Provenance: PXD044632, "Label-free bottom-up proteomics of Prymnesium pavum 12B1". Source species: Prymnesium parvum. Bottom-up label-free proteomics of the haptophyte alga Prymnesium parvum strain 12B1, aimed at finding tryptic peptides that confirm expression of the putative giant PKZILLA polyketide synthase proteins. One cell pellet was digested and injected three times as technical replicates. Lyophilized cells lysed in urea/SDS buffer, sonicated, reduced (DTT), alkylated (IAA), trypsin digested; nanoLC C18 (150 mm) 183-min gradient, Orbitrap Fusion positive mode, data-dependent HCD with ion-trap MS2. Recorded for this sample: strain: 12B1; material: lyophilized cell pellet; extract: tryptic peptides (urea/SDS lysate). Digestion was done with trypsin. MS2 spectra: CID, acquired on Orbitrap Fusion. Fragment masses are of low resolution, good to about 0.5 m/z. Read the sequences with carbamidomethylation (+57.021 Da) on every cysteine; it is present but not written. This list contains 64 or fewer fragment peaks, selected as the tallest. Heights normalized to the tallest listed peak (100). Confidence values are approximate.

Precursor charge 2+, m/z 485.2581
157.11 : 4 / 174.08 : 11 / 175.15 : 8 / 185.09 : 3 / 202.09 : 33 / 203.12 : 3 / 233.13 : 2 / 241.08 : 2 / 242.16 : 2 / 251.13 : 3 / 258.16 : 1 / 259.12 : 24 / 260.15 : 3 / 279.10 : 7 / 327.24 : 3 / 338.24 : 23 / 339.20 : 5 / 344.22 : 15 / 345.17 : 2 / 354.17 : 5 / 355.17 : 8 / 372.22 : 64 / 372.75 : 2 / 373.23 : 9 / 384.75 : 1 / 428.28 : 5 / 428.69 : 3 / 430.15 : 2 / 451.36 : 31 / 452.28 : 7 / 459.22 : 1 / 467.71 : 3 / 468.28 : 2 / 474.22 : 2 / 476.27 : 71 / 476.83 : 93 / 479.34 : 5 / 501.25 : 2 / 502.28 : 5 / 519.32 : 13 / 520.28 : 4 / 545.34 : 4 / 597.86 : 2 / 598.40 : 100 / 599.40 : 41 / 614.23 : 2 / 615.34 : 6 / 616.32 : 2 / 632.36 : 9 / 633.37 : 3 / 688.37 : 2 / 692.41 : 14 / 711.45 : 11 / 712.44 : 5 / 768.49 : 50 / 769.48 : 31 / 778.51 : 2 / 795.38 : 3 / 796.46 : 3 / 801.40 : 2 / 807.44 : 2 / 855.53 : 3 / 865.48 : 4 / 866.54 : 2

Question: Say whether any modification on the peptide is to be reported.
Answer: Nope.

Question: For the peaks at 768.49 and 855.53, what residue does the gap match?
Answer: Spacing 87.04 -> serine (S), residue mass 87.03.

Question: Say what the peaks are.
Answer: {"y1": 175.15, "y2": 338.24, "y3": 451.36, "y4": 598.40, "y5": 711.45, "y6": 768.49, "y7": 855.53, "y7²⁺": 428.28, "b2": 202.09, "b3": 259.12, "b4": 372.22, "b5": 519.32, "b6": 632.36, "b7": 795.38, "y1-H2O": 157.11, "b2-NH3": 185.09, "b3-H2O": 241.08, "b4-H2O": 354.17, "b4-NH3": 355.17, "b5-H2O": 501.25, "b5-NH3": 502.28, "b6-NH3": 615.34, "b7-NH3": 778.51, "a2": 174.08, "a4": 344.22, "prec-H2O²⁺": 476.27, "y3+i": 452.28, "b5+i": 520.28, "y4+i": 599.40, "b6-NH3+i": 616.32, "b6+i": 633.37, "y5+i": 712.44, "y6+i": 769.48}

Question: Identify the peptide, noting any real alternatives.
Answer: NSGLFLYR [near certain, 99%]

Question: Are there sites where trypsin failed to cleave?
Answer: Zero.

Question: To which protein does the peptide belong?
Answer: protein disulfide-isomerase (AB1Y20_018776, A0AB34JT38), residues 151 to 158.

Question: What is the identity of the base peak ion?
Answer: Assignment for m/z 598.40: y4, i.e. the last 4 residues (FLYR), charge 1+.

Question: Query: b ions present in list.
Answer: b2, b3, b4, b5, b6 and b7.